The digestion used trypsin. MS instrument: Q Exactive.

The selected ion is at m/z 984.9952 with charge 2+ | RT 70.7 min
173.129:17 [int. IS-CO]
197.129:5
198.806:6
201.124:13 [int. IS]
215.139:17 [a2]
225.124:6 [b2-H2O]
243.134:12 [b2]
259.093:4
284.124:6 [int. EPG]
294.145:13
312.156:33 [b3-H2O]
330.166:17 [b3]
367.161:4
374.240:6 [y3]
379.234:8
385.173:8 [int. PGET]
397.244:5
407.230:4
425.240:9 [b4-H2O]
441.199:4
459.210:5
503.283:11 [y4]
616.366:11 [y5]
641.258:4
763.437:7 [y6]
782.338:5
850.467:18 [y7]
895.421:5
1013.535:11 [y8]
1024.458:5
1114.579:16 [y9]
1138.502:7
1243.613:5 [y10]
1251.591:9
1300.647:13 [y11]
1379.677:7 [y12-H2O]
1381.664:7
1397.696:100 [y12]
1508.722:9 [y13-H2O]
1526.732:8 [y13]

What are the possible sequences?
EISIEPGETYSFIENLK [near certain, 99%]